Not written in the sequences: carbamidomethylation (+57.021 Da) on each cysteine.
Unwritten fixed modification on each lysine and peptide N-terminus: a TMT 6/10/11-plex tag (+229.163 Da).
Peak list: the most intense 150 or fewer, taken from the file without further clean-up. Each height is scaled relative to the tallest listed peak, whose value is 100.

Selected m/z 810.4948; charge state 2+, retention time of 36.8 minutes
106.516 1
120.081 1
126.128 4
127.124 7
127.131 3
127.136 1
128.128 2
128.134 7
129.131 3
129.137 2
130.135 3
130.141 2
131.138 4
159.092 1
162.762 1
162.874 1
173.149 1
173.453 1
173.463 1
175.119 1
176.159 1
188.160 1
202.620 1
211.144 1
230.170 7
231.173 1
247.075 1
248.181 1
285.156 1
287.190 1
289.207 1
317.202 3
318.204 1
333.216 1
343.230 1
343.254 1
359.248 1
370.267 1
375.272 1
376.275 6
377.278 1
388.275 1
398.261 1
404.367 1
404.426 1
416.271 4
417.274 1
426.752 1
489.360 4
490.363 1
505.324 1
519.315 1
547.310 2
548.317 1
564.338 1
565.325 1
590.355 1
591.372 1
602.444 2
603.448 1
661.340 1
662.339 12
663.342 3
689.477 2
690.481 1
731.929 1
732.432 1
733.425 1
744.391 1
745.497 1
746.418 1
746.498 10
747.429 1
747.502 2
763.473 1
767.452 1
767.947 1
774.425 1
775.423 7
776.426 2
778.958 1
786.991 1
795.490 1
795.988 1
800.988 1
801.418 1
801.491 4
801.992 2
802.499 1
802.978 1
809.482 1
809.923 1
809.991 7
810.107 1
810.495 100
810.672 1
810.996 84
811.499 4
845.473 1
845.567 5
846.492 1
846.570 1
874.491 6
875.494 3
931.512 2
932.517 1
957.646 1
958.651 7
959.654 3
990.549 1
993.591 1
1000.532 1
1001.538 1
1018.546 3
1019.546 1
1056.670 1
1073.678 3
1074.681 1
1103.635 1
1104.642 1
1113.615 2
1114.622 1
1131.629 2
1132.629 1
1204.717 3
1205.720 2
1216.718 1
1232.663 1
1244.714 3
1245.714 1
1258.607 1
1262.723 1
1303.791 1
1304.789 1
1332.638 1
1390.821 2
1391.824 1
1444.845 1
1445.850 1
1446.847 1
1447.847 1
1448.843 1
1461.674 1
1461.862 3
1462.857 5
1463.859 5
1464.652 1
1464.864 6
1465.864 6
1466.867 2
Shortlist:
  SVMDLVGSILK: 0.99
PTMs: only the fixed ones
Elemental formula: C67[13C]8H132N14[15N]2O20S
Theoretical neutral mass: 1618.9734 Da
Residues whose order the peaks leave open: none
Peak assignments:
376.275  y1
489.360  y2
602.444  y3
689.477  y4
746.498  y5
845.567  y6
958.651  y7
1073.678  y8
1204.717  y9
1303.791  y10
317.202  b1
416.271  b2
547.310  b3
662.339  b4
775.423  b5
874.491  b6
931.512  b7
1018.546  b8
1131.629  b9
1244.714  b10
359.248  y1-17
398.261  b2-18
1000.532  b8-18
1113.615  b9-18
289.207  a1
388.275  a2
519.315  a3
747.429  a5
846.492  a6
990.549  a8
1103.635  a9
1216.718  a10
801.491  precursor-18^2
810.495  precursor^2
247.075  internal-MD
230.170  cleaved tag
126.128  reporter ion
127.124  reporter ion
127.131  reporter ion
127.136  reporter ion
128.128  reporter ion
128.134  reporter ion
129.131  reporter ion
129.137  reporter ion
130.135  reporter ion
130.141  reporter ion
131.138  reporter ion
231.173  cleaved tag 13C
318.204  b1 13C
377.278  y1 13C
417.274  b2 13C
490.363  y2 13C
548.317  b3 13C
603.448  y3 13C
663.342  b4 13C
690.481  y4 13C
747.502  y5 13C
776.426  b5 13C
801.992  precursor-18^2 13C
802.499  precursor-18^2 13C2
810.996  precursor^2 13C
811.499  precursor^2 13C2
846.570  y6 13C
875.494  b6 13C
932.517  b7 13C
959.654  y7 13C
1001.538  b8-18 13C
1019.546  b8 13C
1074.681  y8 13C
1104.642  a9 13C
1114.622  b9-18 13C
1132.629  b9 13C
1205.720  y9 13C
1245.714  b10 13C
1304.789  y10 13C

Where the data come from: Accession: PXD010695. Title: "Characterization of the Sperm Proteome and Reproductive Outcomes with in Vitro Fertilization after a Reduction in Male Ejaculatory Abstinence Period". Taxon: Homo sapiens. Proteolysis: trypsin. The instrument in this experiment was Orbitrap Fusion; ions were fragmented by HCD.